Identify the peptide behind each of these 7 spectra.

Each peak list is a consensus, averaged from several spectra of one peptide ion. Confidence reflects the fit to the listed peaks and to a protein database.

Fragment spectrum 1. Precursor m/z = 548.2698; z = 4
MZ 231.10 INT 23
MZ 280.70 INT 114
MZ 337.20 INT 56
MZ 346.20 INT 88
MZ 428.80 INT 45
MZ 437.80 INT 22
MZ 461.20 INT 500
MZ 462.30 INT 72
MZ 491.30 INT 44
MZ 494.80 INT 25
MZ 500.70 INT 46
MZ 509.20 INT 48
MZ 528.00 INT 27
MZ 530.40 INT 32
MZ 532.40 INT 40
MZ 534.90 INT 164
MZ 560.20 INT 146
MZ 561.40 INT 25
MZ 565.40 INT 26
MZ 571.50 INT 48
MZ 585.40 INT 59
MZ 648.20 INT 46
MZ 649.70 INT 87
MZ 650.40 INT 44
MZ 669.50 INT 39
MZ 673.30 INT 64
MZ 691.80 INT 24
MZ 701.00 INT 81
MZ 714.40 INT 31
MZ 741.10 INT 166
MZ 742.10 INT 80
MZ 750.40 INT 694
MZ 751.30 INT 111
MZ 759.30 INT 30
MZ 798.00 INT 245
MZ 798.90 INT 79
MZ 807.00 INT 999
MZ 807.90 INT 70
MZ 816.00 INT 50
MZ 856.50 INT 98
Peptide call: EAGHVDGPEEFHLVIVDNGR
Conf.: 0.90
Runners-up: none found
Molecular formula: C95H144N28O32; Explained intensity: 68%
Peaks accounted for:
MZ 231.10 INT 23 y4++
MZ 280.70 INT 114 y5++
MZ 337.20 INT 56 y6++
MZ 346.20 INT 88 y3
MZ 428.80 INT 45 unknown
MZ 437.80 INT 22 unknown
MZ 461.20 INT 500 y4
MZ 462.30 INT 72 y4 isotope
MZ 491.30 INT 44 unknown
MZ 494.80 INT 25 unknown
MZ 500.70 INT 46 unknown
MZ 509.20 INT 48 unknown
MZ 528.00 INT 27 unknown
MZ 530.40 INT 32 unknown
MZ 532.40 INT 40 unknown
MZ 534.90 INT 164 unknown
MZ 560.20 INT 146 y5
MZ 561.40 INT 25 unknown
MZ 565.40 INT 26 unknown
MZ 571.50 INT 48 unknown
MZ 585.40 INT 59 unknown
MZ 648.20 INT 46 b7-H2O
MZ 649.70 INT 87 y11++
MZ 650.40 INT 44 unknown
MZ 669.50 INT 39 unknown
MZ 673.30 INT 64 y6
MZ 691.80 INT 24 unknown
MZ 701.00 INT 81 b13-H2O++
MZ 714.40 INT 31 y12++
MZ 741.10 INT 166 unknown
MZ 742.10 INT 80 unknown
MZ 750.40 INT 694 b14-H2O++
MZ 751.30 INT 111 unknown
MZ 759.30 INT 30 b14++
MZ 798.00 INT 245 unknown
MZ 798.90 INT 79 unknown
MZ 807.00 INT 999 b15-H2O++
MZ 807.90 INT 70 unknown
MZ 816.00 INT 50 b15++
MZ 856.50 INT 98 b16-H2O++

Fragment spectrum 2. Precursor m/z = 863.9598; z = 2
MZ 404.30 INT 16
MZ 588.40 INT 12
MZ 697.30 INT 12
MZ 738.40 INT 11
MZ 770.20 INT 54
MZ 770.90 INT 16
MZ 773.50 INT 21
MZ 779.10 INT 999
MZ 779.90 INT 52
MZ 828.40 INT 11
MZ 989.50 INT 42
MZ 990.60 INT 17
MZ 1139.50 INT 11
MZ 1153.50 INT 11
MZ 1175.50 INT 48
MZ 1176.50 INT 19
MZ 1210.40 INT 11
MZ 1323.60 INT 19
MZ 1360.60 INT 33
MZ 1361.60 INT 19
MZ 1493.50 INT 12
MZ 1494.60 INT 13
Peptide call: AVPVGQWESGQALGLSK
Conf.: 0.99
Runners-up: none found
Molecular formula: C77H123N21O24; Explained intensity: 86%
Peaks accounted for:
MZ 404.30 INT 16 y4
MZ 588.40 INT 12 y6
MZ 697.30 INT 12 unknown
MZ 738.40 INT 11 unknown
MZ 770.20 INT 54 unknown
MZ 770.90 INT 16 unknown
MZ 773.50 INT 21 y8
MZ 779.10 INT 999 y15++
MZ 779.90 INT 52 unknown
MZ 828.40 INT 11 unknown
MZ 989.50 INT 42 y10
MZ 990.60 INT 17 y10 isotope
MZ 1139.50 INT 11 b11
MZ 1153.50 INT 11 unknown
MZ 1175.50 INT 48 y11
MZ 1176.50 INT 19 y11 isotope
MZ 1210.40 INT 11 unknown
MZ 1323.60 INT 19 b13
MZ 1360.60 INT 33 y13
MZ 1361.60 INT 19 y13 isotope
MZ 1493.50 INT 12 unknown
MZ 1494.60 INT 13 unknown

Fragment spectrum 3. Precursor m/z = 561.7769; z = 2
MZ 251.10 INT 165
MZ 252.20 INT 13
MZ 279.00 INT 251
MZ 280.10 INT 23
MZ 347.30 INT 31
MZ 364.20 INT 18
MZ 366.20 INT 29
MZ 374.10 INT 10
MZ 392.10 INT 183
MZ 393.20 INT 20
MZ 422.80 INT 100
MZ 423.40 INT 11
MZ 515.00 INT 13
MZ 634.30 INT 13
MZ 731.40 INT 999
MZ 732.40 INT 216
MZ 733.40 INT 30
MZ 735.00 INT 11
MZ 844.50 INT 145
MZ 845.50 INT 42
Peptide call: DYLPDAFGPK
Conf.: 0.90
Runners-up: none found
Molecular formula: C53H75N11O16; Explained intensity: 93%
Peaks accounted for:
MZ 251.10 INT 165 a2
MZ 252.20 INT 13 unknown
MZ 279.00 INT 251 b2
MZ 280.10 INT 23 unknown
MZ 347.30 INT 31 unknown
MZ 364.20 INT 18 a3
MZ 366.20 INT 29 y7++
MZ 374.10 INT 10 unknown
MZ 392.10 INT 183 b3
MZ 393.20 INT 20 b3 isotope
MZ 422.80 INT 100 y8++
MZ 423.40 INT 11 unknown
MZ 515.00 INT 13 unknown
MZ 634.30 INT 13 unknown
MZ 731.40 INT 999 y7
MZ 732.40 INT 216 y7 isotope
MZ 733.40 INT 30 unknown
MZ 735.00 INT 11 unknown
MZ 844.50 INT 145 y8
MZ 845.50 INT 42 y8 isotope

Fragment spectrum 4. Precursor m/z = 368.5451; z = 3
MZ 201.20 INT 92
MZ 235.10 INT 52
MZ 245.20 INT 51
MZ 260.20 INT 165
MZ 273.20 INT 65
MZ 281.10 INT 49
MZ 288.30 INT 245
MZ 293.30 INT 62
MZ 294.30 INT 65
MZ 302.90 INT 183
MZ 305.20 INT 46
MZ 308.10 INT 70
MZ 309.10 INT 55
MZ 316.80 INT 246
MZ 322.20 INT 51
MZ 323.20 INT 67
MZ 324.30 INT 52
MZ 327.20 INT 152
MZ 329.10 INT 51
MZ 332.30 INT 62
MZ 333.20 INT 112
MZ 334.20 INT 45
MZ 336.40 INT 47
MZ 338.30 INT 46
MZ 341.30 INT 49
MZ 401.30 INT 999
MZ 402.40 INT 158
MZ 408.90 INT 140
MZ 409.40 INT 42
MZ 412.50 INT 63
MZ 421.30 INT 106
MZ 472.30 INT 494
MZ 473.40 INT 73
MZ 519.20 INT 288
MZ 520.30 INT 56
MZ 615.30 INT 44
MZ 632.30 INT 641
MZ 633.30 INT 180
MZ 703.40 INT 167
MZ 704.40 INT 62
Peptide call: DFQQLALIR
Conf.: 0.99
Runners-up: none found
Molecular formula: C50H82N14O14; Explained intensity: 75%
Peaks accounted for:
MZ 201.20 INT 92 y3++
MZ 235.10 INT 52 a2
MZ 245.20 INT 51 unknown
MZ 260.20 INT 165 b4++
MZ 273.20 INT 65 unknown
MZ 281.10 INT 49 unknown
MZ 288.30 INT 245 y2
MZ 293.30 INT 62 y5++
MZ 294.30 INT 65 unknown
MZ 302.90 INT 183 unknown
MZ 305.20 INT 46 unknown
MZ 308.10 INT 70 unknown
MZ 309.10 INT 55 unknown
MZ 316.80 INT 246 b5++
MZ 322.20 INT 51 unknown
MZ 323.20 INT 67 unknown
MZ 324.30 INT 52 unknown
MZ 327.20 INT 152 unknown
MZ 329.10 INT 51 unknown
MZ 332.30 INT 62 unknown
MZ 333.20 INT 112 unknown
MZ 334.20 INT 45 unknown
MZ 336.40 INT 47 unknown
MZ 338.30 INT 46 unknown
MZ 341.30 INT 49 unknown
MZ 401.30 INT 999 y3
MZ 402.40 INT 158 y3 isotope
MZ 408.90 INT 140 b7++
MZ 409.40 INT 42 unknown
MZ 412.50 INT 63 unknown
MZ 421.30 INT 106 y7++
MZ 472.30 INT 494 y4
MZ 473.40 INT 73 y4 isotope
MZ 519.20 INT 288 b4
MZ 520.30 INT 56 b4 isotope
MZ 615.30 INT 44 b5-NH3
MZ 632.30 INT 641 b5
MZ 633.30 INT 180 b5 isotope
MZ 703.40 INT 167 b6
MZ 704.40 INT 62 b6 isotope

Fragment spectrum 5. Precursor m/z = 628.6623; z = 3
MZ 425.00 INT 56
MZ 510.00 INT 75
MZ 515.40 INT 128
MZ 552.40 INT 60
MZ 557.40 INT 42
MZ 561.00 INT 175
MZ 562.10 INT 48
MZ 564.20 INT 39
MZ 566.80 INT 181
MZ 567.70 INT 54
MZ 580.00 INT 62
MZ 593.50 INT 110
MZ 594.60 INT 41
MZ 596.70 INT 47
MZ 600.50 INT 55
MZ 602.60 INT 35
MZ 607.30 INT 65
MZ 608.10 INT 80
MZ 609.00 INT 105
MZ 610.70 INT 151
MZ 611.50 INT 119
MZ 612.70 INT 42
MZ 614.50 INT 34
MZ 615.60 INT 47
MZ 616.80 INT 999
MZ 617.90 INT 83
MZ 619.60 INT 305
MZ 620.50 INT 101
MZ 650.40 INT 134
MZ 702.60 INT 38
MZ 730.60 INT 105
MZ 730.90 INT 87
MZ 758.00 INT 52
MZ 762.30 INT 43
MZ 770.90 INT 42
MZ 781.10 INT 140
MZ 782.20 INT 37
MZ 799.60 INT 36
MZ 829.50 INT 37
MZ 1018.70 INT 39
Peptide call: EGHTGERVPGTIGFATVR
Conf.: 0.90
Runners-up: none found
Molecular formula: C81H130N26O26; Explained intensity: 23%
Peaks accounted for:
MZ 425.00 INT 56 unknown
MZ 510.00 INT 75 y10++
MZ 515.40 INT 128 unknown
MZ 552.40 INT 60 unknown
MZ 557.40 INT 42 unknown
MZ 561.00 INT 175 unknown
MZ 562.10 INT 48 unknown
MZ 564.20 INT 39 unknown
MZ 566.80 INT 181 y16+++
MZ 567.70 INT 54 unknown
MZ 580.00 INT 62 unknown
MZ 593.50 INT 110 y5
MZ 594.60 INT 41 y5 isotope
MZ 596.70 INT 47 unknown
MZ 600.50 INT 55 unknown
MZ 602.60 INT 35 unknown
MZ 607.30 INT 65 unknown
MZ 608.10 INT 80 unknown
MZ 609.00 INT 105 b12-H2O++
MZ 610.70 INT 151 unknown
MZ 611.50 INT 119 unknown
MZ 612.70 INT 42 unknown
MZ 614.50 INT 34 unknown
MZ 615.60 INT 47 unknown
MZ 616.80 INT 999 unknown
MZ 617.90 INT 83 unknown
MZ 619.60 INT 305 unknown
MZ 620.50 INT 101 unknown
MZ 650.40 INT 134 y6
MZ 702.60 INT 38 unknown
MZ 730.60 INT 105 y14++
MZ 730.90 INT 87 unknown
MZ 758.00 INT 52 unknown
MZ 762.30 INT 43 unknown
MZ 770.90 INT 42 unknown
MZ 781.10 INT 140 y15++
MZ 782.20 INT 37 unknown
MZ 799.60 INT 36 unknown
MZ 829.50 INT 37 unknown
MZ 1018.70 INT 39 y10

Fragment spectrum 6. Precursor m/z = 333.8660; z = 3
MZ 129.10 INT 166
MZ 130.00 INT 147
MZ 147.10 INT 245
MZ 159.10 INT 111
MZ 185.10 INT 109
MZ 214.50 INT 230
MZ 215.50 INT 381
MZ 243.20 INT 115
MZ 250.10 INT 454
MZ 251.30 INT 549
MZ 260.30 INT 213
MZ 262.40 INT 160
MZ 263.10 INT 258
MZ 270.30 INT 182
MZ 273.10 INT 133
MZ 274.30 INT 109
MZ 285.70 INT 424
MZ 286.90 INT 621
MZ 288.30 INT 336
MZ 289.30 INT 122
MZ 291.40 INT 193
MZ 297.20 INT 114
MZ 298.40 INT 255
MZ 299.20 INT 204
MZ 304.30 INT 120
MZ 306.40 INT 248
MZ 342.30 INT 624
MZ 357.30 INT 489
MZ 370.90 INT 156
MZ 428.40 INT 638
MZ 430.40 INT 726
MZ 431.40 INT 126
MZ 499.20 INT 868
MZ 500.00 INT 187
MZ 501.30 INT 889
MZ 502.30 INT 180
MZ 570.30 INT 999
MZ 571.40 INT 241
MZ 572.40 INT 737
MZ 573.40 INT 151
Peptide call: AGDIAAAIGLK
Conf.: 0.99
Runners-up: none found
Molecular formula: C44H78N12O14; Explained intensity: 72%
Peaks accounted for:
MZ 129.10 INT 166 b2
MZ 130.00 INT 147 unknown
MZ 147.10 INT 245 y1
MZ 159.10 INT 111 unknown
MZ 185.10 INT 109 unknown
MZ 214.50 INT 230 unknown
MZ 215.50 INT 381 unknown
MZ 243.20 INT 115 unknown
MZ 250.10 INT 454 b6++
MZ 251.30 INT 549 y5++
MZ 260.30 INT 213 y2
MZ 262.40 INT 160 unknown
MZ 263.10 INT 258 unknown
MZ 270.30 INT 182 unknown
MZ 273.10 INT 133 unknown
MZ 274.30 INT 109 unknown
MZ 285.70 INT 424 b7++
MZ 286.90 INT 621 y6++
MZ 288.30 INT 336 unknown
MZ 289.30 INT 122 unknown
MZ 291.40 INT 193 unknown
MZ 297.20 INT 114 unknown
MZ 298.40 INT 255 unknown
MZ 299.20 INT 204 unknown
MZ 304.30 INT 120 unknown
MZ 306.40 INT 248 unknown
MZ 342.30 INT 624 b8++
MZ 357.30 INT 489 b4
MZ 370.90 INT 156 b9++
MZ 428.40 INT 638 b5
MZ 430.40 INT 726 y4
MZ 431.40 INT 126 y4 isotope
MZ 499.20 INT 868 b6
MZ 500.00 INT 187 unknown
MZ 501.30 INT 889 y5
MZ 502.30 INT 180 y5 isotope
MZ 570.30 INT 999 b7
MZ 571.40 INT 241 b7 isotope
MZ 572.40 INT 737 y6
MZ 573.40 INT 151 y6 isotope

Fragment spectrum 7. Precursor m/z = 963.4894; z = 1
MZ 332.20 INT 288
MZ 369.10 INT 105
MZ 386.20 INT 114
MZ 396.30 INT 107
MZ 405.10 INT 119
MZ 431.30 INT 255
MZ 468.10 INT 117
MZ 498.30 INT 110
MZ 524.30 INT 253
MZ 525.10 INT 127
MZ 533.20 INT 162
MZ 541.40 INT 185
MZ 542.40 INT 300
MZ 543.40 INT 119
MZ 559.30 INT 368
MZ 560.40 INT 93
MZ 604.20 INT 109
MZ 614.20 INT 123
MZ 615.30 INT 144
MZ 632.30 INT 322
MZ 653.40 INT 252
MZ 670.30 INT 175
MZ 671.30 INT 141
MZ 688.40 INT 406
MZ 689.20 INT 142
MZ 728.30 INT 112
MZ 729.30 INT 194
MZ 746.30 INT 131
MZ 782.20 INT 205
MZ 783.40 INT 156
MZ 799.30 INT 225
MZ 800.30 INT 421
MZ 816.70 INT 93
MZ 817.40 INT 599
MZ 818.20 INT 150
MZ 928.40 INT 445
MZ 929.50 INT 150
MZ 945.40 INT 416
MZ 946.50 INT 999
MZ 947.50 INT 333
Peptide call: FQEQVNAK
Conf.: 0.99
Runners-up: none found
Molecular formula: C42H66N12O14; Explained intensity: 52%
Peaks accounted for:
MZ 332.20 INT 288 y3
MZ 369.10 INT 105 unknown
MZ 386.20 INT 114 unknown
MZ 396.30 INT 107 unknown
MZ 405.10 INT 119 b3
MZ 431.30 INT 255 y4
MZ 468.10 INT 117 unknown
MZ 498.30 INT 110 unknown
MZ 524.30 INT 253 unknown
MZ 525.10 INT 127 unknown
MZ 533.20 INT 162 b4
MZ 541.40 INT 185 unknown
MZ 542.40 INT 300 unknown
MZ 543.40 INT 119 unknown
MZ 559.30 INT 368 y5
MZ 560.40 INT 93 y5 isotope
MZ 604.20 INT 109 unknown
MZ 614.20 INT 123 b5-H2O
MZ 615.30 INT 144 unknown
MZ 632.30 INT 322 b5
MZ 653.40 INT 252 unknown
MZ 670.30 INT 175 y6-H2O
MZ 671.30 INT 141 unknown
MZ 688.40 INT 406 y6
MZ 689.20 INT 142 unknown
MZ 728.30 INT 112 b6-H2O
MZ 729.30 INT 194 unknown
MZ 746.30 INT 131 b6
MZ 782.20 INT 205 unknown
MZ 783.40 INT 156 unknown
MZ 799.30 INT 225 b7-H2O
MZ 800.30 INT 421 unknown
MZ 816.70 INT 93 unknown
MZ 817.40 INT 599 b7
MZ 818.20 INT 150 unknown
MZ 928.40 INT 445 unknown
MZ 929.50 INT 150 unknown
MZ 945.40 INT 416 parent-H2O
MZ 946.50 INT 999 parent-NH3
MZ 947.50 INT 333 unknown

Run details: Organism(s): Escherichia coli. Fragmentation type: CID. The fragment scans are low resolution (about ±0.5 m/z).